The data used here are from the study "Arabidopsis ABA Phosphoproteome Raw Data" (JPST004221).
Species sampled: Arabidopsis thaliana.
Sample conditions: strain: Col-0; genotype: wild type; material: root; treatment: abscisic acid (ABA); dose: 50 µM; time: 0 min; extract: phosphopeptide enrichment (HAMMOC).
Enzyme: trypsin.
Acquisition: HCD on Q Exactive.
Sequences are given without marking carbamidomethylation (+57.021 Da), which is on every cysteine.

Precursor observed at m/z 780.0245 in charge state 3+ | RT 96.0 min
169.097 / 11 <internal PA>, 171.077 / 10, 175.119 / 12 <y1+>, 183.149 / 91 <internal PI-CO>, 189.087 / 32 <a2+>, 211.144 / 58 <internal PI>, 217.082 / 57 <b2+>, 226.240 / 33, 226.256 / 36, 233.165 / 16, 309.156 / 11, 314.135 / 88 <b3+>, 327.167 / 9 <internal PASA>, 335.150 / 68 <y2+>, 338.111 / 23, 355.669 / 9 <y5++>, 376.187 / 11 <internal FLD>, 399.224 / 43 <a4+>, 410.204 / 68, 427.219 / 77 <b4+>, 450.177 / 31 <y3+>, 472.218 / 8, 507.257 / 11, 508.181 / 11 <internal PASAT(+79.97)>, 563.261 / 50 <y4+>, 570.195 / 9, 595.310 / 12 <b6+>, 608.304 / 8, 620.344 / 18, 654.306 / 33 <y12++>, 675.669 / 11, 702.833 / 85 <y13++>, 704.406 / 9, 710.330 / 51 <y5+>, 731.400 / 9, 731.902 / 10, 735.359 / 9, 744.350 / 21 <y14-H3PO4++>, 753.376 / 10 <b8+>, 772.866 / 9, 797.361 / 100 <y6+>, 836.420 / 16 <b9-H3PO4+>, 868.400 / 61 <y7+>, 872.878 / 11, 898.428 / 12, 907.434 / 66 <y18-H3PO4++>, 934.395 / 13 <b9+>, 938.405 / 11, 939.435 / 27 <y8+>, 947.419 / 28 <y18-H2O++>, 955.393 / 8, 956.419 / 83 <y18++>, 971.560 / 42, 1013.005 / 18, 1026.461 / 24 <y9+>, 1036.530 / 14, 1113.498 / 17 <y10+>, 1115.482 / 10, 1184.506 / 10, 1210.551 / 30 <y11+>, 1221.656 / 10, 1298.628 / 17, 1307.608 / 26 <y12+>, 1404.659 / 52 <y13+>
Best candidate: SEPIPASAT(+79.97)PPPSSAASFLDCR
Certainty: fair, 80%
Other contenders: SEPIPAS(+79.97)ATPPPSSAASFLDCR (speculative, 10%)
The peaks do not settle the modification site.
Precursor neutral mass: 2337.052 Da